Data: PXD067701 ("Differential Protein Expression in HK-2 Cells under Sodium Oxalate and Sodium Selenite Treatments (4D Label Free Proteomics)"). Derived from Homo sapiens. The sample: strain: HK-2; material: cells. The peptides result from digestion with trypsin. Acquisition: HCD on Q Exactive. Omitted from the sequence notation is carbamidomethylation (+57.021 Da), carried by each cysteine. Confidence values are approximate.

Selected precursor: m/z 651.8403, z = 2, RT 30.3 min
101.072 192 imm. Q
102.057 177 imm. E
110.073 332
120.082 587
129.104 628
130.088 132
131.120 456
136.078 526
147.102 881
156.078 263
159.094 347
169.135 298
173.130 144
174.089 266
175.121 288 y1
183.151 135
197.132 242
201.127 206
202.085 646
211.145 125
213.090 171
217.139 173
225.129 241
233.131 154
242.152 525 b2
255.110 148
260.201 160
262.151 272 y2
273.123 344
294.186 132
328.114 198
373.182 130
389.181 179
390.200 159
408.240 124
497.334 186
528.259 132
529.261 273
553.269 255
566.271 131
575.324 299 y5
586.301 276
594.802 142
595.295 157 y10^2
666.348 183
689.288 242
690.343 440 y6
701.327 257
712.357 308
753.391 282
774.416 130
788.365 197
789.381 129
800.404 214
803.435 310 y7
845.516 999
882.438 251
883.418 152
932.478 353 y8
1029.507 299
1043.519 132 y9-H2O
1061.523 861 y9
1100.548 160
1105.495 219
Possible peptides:
1. LQEEIDALESR (confidence 0.99)
PTMs: none
Intensity explained: 22%
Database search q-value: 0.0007
Species: Homo sapiens
Precursor neutral mass: 1301.666 Da
Termini: one end was not made by the enzyme
Residues the ladder does not order: A7-E9